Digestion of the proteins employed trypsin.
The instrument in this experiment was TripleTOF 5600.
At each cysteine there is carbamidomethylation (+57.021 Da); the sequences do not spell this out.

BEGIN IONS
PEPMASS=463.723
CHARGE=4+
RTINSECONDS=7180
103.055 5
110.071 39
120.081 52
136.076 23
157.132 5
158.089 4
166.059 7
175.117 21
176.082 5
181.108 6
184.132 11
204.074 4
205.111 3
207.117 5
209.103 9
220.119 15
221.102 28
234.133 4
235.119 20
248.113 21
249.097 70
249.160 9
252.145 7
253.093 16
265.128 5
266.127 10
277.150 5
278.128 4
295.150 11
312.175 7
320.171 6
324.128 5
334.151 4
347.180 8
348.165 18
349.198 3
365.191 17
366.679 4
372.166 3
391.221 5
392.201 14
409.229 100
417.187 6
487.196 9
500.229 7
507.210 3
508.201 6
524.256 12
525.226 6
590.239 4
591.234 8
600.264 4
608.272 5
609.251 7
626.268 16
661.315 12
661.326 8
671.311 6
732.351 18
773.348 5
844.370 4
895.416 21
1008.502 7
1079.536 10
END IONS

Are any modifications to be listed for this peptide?
Negative.

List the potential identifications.
QHVCTFALYAHDPHR [firm]

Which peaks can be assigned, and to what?
110.07 [H immonium] | 120.08 [F immonium] | 136.08 [Y immonium] | 158.09 [y1-NH3] | 175.12 [y1] | 181.11 [internal-AH-CO] | 209.10 [internal-AH] | 235.12 [internal-PH] | 248.11 [b2-H2O] | 249.10 [b2-NH3] | 253.09 [internal-HD] | 266.13 [b2] | 295.15 [y2-NH3] | 312.18 [y2] | 324.13 [internal-AHD] | 347.18 [b3-H2O] | 348.17 [b3-NH3] | 365.19 [b3] | 366.68 [y6 2+] | 372.17 [internal-YAH] | 391.22 [y3-H2O] | 392.20 [y3-NH3] | 409.23 [y3] | 487.20 [internal-YAHD] | 507.21 [b4-H2O] | 508.20 [b4-NH3] | 524.26 [y4] | 525.23 [b4] | 609.25 [b5-NH3] | 626.27 [b5] | 661.32 [y5] | 732.35 [y6] | 773.35 [b6] | 844.37 [b7] | 895.42 [y7] | 1008.50 [y8] | 1079.54 [y9]

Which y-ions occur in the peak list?
y1, y2, y3, y4, y5, y6, y7, y8 and y9.

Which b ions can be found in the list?
b2, b3, b4, b5, b6 and b7.

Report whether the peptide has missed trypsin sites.
No site was missed.